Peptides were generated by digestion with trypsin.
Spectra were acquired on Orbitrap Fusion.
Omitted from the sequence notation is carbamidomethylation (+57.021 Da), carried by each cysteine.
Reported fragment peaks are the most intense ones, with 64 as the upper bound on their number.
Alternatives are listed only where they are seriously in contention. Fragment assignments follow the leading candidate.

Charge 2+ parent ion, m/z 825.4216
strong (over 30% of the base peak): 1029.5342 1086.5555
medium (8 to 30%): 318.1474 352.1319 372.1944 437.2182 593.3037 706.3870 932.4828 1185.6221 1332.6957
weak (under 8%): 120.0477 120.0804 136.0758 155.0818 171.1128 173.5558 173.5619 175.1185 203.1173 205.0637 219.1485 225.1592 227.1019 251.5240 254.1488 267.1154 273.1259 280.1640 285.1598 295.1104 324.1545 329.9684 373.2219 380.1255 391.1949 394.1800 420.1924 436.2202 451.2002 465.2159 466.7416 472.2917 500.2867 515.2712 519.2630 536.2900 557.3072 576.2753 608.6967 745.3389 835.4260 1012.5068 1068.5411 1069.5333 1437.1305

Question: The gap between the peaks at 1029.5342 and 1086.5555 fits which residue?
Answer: The residue mass of glycine (G) is 57.0215, which matches the gap of 57.0213.

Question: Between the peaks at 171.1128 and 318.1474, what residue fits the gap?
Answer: The distance between the peaks is 147.0346, which fits the residue mass of methionine (M) with oxidation, 147.0354.

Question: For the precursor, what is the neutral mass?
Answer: 1648.829 Da. Working: subtract the proton mass 1.00728 from the m/z, then multiply by 2.

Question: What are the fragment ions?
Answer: y1 at 175.12, y5 at 593.30, y6 at 706.39, y7 at 835.43, y8 at 932.48, y8++ at 466.74, y9 at 1029.53, y9++ at 515.27, y10 at 1086.56, y11 at 1185.62, y12 at 1332.70, b2 at 171.11, b3 at 318.15, b4 at 465.22, y5-NH3 at 576.28, y9-NH3 at 1012.51, y10-H2O at 1068.54, y10-NH3 at 1069.53, b3-CH4SO at 254.15, b5-CH4SO at 500.29, b6-CH4SO at 557.31, a4 at 437.22, internal GP at 155.08, internal GM[Oxidation] at 205.06, internal PE at 227.10, internal M[Oxidation]F-CO at 267.12, internal M[Oxidation]F at 295.11, internal PPE at 324.15, internal GM[Oxidation]F at 352.13, internal M[Oxidation]FV at 394.18, internal GM[Oxidation]FV at 451.20, immonium F at 120.08, immonium Y at 136.08

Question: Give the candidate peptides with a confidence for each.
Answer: LGM[Oxidation]FVGPPELPTGYR (high)

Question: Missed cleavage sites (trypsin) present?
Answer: Count: 0.

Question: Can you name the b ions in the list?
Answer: b2, b3 and b4.